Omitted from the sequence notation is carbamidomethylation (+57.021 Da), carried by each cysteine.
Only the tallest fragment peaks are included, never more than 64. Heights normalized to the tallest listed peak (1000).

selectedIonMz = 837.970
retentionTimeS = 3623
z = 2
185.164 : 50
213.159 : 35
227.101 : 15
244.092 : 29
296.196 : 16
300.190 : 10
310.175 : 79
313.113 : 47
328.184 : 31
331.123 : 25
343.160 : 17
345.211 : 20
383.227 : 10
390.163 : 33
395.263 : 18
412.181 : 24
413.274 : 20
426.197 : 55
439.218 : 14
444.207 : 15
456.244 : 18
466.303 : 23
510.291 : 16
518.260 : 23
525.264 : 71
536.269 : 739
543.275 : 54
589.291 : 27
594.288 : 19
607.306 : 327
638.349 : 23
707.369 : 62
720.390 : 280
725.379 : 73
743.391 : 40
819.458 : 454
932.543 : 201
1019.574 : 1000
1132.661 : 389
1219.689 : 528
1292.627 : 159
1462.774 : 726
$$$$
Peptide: IVDQSISIVLAPEYK (0.99)
Mods: none
Formula: C77H127N17O24
Cleavages seen: 12 of 14
Precursor neutral mass: 1673.925 Da
Residues the ladder does not order: I1-V2, Y14-K15
Ion assignments:
310.175,y2
439.218,y3
536.269,y4
607.306,y5
720.390,y6
819.458,y7
932.543,y8
1019.574,y9
510.291,y9^2
1132.661,y10
1219.689,y11
1462.774,y13
213.159,b2
328.184,b3
456.244,b4
543.275,b5
743.391,b7
518.260,y4-H2O
589.291,y5-H2O
525.264,b5-H2O
638.349,b6-H2O
725.379,b7-H2O
185.164,a2
300.190,a3
227.101,int. PE
244.092,int. DQ
313.113,int. DQS-H2O
331.123,int. DQS
343.160,int. VDQ
390.163,int. PEY
413.274,int. ISIV
444.207,int. DQSI

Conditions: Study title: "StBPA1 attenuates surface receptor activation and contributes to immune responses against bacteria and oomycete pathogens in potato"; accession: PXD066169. The sample is from Solanum tuberosum. Conditions of this sample: material: recombinant protein (GST-StBPA) in vitro kinase reaction; treatment: MBP-StBAK1 kinase domain. The protein sample was treated with trypsin for digestion. Acquisition instrument: Q Exactive.